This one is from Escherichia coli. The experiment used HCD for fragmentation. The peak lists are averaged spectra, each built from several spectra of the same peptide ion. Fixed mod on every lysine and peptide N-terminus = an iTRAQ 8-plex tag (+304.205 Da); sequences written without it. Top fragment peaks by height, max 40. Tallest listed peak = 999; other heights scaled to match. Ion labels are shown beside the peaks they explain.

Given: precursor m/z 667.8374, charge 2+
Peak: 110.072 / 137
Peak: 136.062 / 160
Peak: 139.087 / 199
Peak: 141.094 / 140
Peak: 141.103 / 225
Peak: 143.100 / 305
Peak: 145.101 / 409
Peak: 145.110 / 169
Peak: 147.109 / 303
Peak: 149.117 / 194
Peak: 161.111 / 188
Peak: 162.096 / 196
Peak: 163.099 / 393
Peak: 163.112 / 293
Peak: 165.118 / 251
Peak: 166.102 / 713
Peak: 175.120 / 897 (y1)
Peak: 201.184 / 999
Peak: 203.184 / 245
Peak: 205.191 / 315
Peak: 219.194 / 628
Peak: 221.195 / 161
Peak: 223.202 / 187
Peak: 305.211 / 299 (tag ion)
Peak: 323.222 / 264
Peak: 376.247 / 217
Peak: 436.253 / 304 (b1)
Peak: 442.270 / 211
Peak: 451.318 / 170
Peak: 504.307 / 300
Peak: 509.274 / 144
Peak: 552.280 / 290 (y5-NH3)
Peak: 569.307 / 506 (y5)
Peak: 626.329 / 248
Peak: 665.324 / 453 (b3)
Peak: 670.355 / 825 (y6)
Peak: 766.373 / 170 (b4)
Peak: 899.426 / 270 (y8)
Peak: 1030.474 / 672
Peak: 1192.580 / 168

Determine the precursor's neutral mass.
1333.660 Da, obtained as 2 × (m/z − 1.00728).

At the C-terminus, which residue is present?
Arginine [R].

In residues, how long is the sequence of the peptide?
9 residues in total.

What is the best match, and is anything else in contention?
1) MNDTPPAER, probability 0.99

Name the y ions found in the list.
y1, y5, y6 and y8.

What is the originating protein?
Maltose/maltodextrin import ATP-binding protein MalK (malK, P68187), residues 67 to 75.

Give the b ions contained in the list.
b1, b3 and b4.